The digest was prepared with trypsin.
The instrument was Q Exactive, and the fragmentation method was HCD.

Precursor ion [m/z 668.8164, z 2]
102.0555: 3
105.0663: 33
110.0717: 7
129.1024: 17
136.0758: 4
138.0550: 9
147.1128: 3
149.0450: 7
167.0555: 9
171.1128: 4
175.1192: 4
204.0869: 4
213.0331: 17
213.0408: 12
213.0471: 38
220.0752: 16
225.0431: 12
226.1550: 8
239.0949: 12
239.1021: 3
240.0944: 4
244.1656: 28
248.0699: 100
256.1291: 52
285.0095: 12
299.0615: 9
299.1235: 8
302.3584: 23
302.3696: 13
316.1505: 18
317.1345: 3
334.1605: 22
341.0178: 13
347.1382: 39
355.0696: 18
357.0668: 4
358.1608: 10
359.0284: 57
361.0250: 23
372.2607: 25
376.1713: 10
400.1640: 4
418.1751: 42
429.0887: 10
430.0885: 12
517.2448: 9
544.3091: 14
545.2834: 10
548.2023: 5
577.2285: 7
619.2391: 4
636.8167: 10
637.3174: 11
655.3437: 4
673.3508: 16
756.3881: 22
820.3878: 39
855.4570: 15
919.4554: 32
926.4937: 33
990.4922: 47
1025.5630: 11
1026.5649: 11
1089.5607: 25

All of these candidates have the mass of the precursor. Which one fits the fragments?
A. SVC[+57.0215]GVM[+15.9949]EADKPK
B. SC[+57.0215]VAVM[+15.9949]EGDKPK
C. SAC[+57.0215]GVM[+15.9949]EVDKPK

Pick B, SC[+57.0215]VAVM[+15.9949]EGDKPK. b and y ions that find a matching peak: 5 for A, 14 for B and 3 for C.

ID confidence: 0.99
Peak annotations: 147.1128 -> y1, 244.1656 -> y2, 372.2607 -> y3, 544.3091 -> y5, 673.3508 -> y6, 820.3878 -> y7, 919.4554 -> y8, 990.4922 -> y9, 1089.5607 -> y10, 545.2834 -> y10²⁺, 248.0699 -> b2, 347.1382 -> b3, 418.1751 -> b4, 517.2448 -> b5, 129.1024 -> y1-H2O, 226.1550 -> y2-H2O, 655.3437 -> y6-H2O, 756.3881 -> y7-CH4SO, 855.4570 -> y8-CH4SO, 926.4937 -> y9-CH4SO, 1025.5630 -> y10-CH4SO, 400.1640 -> b4-H2O, 220.0752 -> a2, 636.8167 -> precursor-CH4SO²⁺, 171.1128 -> internal VA, 102.0555 -> Imm-E, 637.3174 -> precursor-CH4SO²⁺ isotope, 1026.5649 -> y10-CH4SO isotope